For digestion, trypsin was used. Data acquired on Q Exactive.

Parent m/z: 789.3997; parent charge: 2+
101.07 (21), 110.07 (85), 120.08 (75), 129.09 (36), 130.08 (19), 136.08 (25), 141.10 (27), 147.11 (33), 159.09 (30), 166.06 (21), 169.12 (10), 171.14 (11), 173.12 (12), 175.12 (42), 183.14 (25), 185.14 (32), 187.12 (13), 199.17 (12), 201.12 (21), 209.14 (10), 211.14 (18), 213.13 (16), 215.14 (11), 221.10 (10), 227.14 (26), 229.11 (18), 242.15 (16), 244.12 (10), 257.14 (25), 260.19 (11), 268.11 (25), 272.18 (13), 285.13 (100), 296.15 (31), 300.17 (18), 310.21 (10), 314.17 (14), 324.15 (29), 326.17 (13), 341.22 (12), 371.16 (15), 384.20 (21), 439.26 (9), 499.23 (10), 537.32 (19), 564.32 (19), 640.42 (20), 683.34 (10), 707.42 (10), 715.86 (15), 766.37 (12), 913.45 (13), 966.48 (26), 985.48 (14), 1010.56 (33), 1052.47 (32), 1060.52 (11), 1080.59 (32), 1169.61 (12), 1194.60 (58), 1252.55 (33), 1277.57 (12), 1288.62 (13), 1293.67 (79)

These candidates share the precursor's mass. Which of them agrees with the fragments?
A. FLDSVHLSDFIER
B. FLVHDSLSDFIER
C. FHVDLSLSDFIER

C (FHVDLSLSDFIER).

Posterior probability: 99%
Marked peaks:
175.12  y1
564.32  y4
766.37  y6
966.48  y8
1194.60  y10
1293.67  y11
715.86  y12^2
285.13  b2
384.20  b3
499.23  b4
257.14  a2
110.07  immonium H
120.08  immonium F